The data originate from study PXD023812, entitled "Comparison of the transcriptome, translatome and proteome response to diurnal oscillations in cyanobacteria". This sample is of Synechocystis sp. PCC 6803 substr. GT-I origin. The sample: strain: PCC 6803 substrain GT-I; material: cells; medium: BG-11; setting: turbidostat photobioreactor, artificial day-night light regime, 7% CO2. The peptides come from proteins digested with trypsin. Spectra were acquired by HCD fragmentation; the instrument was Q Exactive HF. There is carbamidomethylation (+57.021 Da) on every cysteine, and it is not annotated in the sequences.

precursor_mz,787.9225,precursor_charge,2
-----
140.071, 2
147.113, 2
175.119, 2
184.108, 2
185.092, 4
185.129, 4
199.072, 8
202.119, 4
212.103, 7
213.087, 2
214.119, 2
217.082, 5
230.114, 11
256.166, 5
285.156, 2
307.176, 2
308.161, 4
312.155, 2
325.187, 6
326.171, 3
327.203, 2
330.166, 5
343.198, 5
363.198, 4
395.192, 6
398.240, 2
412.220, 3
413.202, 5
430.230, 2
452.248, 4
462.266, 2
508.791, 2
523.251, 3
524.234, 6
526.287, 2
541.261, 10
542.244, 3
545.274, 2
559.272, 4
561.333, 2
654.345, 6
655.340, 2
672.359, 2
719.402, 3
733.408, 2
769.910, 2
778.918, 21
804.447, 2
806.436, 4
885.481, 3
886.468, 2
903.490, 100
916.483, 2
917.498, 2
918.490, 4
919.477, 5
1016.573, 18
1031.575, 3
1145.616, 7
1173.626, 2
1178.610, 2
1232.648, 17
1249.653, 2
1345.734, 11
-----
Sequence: QTLSELPSGTVVTSR, 99%
Elemental formula: C66H115N19O25; Calculated monoisotopic mass: 1573.8312 Da; Backbone bonds with an ion: 11 of 14; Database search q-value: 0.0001; From protein: Sll1961 protein (sll1961, P73804); Residues: 220-234
Assignments: 175.12 is y1 +R, 363.20 is y3 +TS, 462.27 is y4 +V, 561.33 is y5 +V, 719.40 is y7 +GT, 806.44 is y8 +S, 903.49 is y9 +P, 452.25 is y9^2, 1016.57 is y10 +L, 508.79 is y10^2, 1145.62 is y11 +E, 1232.65 is y12 +S, 1345.73 is y13 +L, 230.11 is b2 +QT, 343.20 is b3 +L, 430.23 is b4 +S, 559.27 is b5 +E, 672.36 is b6 +L, 885.48 is y9-18, 886.47 is y9-17, 212.10 is b2-18, 213.09 is b2-17, 325.19 is b3-18, 326.17 is b3-17, 412.22 is b4-18, 413.20 is b4-17, 541.26 is b5-18, 542.24 is b5-17, 654.35 is b6-18, 202.12 is a2, 778.92 is prec-18^2, 185.09 is int(PS), 199.07 is int(SE-18), 217.08 is int(SE), 312.16 is int(LSE-18), 330.17 is int(LSE)